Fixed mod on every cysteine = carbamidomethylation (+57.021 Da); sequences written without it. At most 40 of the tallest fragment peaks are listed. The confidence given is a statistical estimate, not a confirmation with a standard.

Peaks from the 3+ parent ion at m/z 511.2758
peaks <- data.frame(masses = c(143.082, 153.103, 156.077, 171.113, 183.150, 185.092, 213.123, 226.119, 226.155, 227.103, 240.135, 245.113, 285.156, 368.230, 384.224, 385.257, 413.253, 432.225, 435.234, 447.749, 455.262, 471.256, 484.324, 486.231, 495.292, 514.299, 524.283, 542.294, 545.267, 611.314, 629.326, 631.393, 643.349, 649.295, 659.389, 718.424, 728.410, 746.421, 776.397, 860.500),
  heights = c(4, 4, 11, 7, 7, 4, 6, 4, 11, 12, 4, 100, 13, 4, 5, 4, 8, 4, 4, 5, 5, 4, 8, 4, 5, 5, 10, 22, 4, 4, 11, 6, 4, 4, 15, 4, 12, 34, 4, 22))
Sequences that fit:
#1 KVNAVFSPKAASSPE, high
Mods: none; Chemical formula: C68H110N18O22; Theoretical neutral mass: 1530.8042 Da; Matched intensity: 68%; Bonds covered: 4 of 14; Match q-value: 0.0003; From protein: MyoD family inhibitor domain-containing protein (Mdfic, Q8BX65); Organism: Mus musculus; Neutral mass: 1530.806 Da; Order taken from the database: K1-A4, V5-F6, P8-S13, P14-E15
Peak annotations: y_2 +PE 245.11, b_4 413.25, b_6 +VF 659.39, b_7 +S 746.42, y_2-18 227.10, b_5-17 495.29, b_7-18 728.41, a_4 385.26, a_6 631.39, a_7 718.42, int AA 143.08, int AV 171.11, int SP 185.09, int PK 226.16, int VNA 285.16, int PKAA 368.23, int VNAV 384.22, int NAVF 432.23, int PKAAS 455.26, int PKAASS 542.29

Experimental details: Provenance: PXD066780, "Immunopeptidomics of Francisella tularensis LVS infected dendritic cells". The peptides under study were measured in the absence of a protease digestion step. Spectra from Q Exactive.